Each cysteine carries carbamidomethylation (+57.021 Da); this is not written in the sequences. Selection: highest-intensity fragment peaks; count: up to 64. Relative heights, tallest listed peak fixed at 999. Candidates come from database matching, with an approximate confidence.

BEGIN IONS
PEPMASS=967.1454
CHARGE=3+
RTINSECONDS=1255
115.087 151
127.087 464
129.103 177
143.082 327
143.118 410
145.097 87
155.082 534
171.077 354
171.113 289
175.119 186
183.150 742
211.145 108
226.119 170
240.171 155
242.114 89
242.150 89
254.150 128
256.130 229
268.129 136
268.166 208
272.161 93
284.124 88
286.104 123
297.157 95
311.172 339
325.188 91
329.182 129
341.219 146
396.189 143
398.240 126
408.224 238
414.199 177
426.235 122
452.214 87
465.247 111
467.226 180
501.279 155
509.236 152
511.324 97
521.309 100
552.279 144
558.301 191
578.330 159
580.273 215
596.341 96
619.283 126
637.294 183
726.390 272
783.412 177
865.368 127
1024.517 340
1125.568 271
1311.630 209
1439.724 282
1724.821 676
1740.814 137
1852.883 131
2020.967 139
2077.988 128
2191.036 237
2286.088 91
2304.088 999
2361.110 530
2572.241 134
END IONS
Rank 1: GLTGPIGP[Oxidation]P[Oxidation]GPAGAP[Oxidation]GDKGETGPSGPAGPTGAR
Match probability: 65%
Lower-ranked matches: GLTGPIGPP[Oxidation]GP[Oxidation]AGAP[Oxidation]GDKGETGPSGPAGPTGAR (10%)
Positional isomers that this scan does not fully resolve.
Peaks accounted for under the best match: int. GP-CO at 127.087 | int. GP[Oxidation]-CO at 143.082 | a2 at 143.118 | int. GP at 155.082 | int. GP[Oxidation] at 171.077 | b2 at 171.113 | y1 at 175.119 | int. PI-CO at 183.150 | int. PI at 211.145 | int. GPA at 226.119 | int. GAP[Oxidation] at 242.114 | b3-H2O at 254.150 | int. TGP at 256.130 | int. P[Oxidation]GP at 268.129 | int. GPI at 268.166 | b3 at 272.161 | int. GP[Oxidation]P[Oxidation] at 284.124 | int. P[Oxidation]GD at 286.104 | int. PAGA at 297.157 | b4-H2O at 311.172 | int. GPIG at 325.188 | b4 at 329.182 | int. P[Oxidation]GPAG at 396.189 | a5 at 398.240 | b5-H2O at 408.224 | int. P[Oxidation]GDK at 414.199 | b5 at 426.235 | int. P[Oxidation]P[Oxidation]GPA at 452.214 | int. P[Oxidation]GPAGA at 467.226 | y5 at 501.279 | int. P[Oxidation]P[Oxidation]GPAG at 509.236 | b6-H2O at 521.309 | y6 at 558.301 | b7-H2O at 578.330 | b7 at 596.341 | y8 at 726.390 | y9 at 783.412 | y12 at 1024.517 | y13 at 1125.568 | y15 at 1311.630 | y16 at 1439.724 | y19 at 1724.821 | y21 at 1852.883 | y23 at 2020.967 | y24 at 2077.988 | y25 at 2191.036 | y26-H2O at 2286.088 | y26 at 2304.088 | y27 at 2361.110

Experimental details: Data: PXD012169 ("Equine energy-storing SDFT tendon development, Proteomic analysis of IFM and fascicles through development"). Source organism: Equus caballus. Conditions of this sample: material: superficial digital flexor tendon fascicles; time: 1-2 years. Protease for the digest: trypsin. Data acquired on Q Exactive.